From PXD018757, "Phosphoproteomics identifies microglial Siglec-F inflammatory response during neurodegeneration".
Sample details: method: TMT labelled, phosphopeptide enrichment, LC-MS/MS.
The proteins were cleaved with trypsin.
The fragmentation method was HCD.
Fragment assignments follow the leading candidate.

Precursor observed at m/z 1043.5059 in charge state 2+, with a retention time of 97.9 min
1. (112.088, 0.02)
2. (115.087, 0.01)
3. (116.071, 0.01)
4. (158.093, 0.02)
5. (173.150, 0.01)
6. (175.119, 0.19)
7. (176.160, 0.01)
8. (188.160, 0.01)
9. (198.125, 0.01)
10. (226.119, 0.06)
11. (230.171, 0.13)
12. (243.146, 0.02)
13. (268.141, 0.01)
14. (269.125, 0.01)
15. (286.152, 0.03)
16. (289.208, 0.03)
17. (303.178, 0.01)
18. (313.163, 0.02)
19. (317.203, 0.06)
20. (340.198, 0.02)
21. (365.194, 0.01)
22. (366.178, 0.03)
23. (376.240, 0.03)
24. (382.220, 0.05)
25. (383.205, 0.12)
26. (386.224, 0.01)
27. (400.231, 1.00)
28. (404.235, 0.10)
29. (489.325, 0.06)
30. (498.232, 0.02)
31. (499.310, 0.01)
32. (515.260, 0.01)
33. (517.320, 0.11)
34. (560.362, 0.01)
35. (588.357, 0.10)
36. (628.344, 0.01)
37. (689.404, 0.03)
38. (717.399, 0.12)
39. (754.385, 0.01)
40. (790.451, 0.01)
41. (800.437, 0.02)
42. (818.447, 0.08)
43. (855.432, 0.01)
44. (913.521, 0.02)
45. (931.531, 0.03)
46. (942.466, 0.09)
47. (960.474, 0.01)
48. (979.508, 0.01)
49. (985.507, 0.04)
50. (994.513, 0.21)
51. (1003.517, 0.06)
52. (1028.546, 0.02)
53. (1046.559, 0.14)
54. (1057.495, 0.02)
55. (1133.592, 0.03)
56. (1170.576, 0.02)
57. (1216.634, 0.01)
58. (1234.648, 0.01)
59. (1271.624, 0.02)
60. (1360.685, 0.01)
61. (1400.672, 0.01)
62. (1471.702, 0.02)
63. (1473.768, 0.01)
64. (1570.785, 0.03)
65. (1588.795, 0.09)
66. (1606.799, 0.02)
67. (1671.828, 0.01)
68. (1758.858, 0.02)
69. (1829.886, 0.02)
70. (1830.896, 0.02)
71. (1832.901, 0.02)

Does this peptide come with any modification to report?
The answer is yes: a TMT 6/10/11-plex tag on the N-terminus and phosphorylation on S12.

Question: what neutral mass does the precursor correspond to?
That works out to 2084.997 Da: (m/z − 1.00728) × 2.

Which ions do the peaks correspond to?
ion	m/z
imm. R-NH3	112.088
y1-NH3	158.093
y1	175.119
PQ-CO internal	198.125
PQ internal	226.119
cleaved tag	230.171
y2-NH3	286.152
a1	289.208
y2	303.178
b1	317.203
a2	376.240
y3-H2O	382.220
y3-NH3	383.205
b2-H2O	386.224
y3	400.231
b2	404.235
a3	489.325
y4-NH3	498.232
b3-H2O	499.310
y4	515.260
b3	517.320
a4	560.362
b4	588.357
y5	628.344
a5	689.404
b5	717.399
y7-H3PO4	754.385
a6	790.451
b6-H2O	800.437
b6	818.447
y8-H3PO4	855.432
b7-H2O	913.521
b7	931.531
y9-H3PO4	942.466
prec-H3PO4²⁺	994.513
b8-H2O	1028.546
b8	1046.559
y10-H3PO4	1057.495
b9	1133.592
y11-H3PO4	1170.576
b10-H2O	1216.634
b10	1234.648
y12-H3PO4	1271.624
b12-H3PO4	1360.685
y13-H3PO4	1400.672
y14-H3PO4	1471.702
b13-H3PO4	1473.768
b14-H3PO4	1588.795
y16-H3PO4	1671.828

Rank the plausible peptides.
[TMT6plex]-SSLAETLDSTGS[Phospho]LDPQR
Certainty: high
Also possible: [TMT6plex]-SSLAETLDST[Phospho]GSLDPQR - very low
Positional isomers that this scan does not fully resolve.

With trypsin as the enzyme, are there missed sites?
No.

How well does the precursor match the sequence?
A theoretical m/z of 1043.4988 puts the error at +6.8 ppm.

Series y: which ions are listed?
y1, y2, y3, y4 and y5.

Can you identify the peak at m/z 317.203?
The peak at m/z 317.203 belongs to b1, i.e. the first residue (S), charge 1+.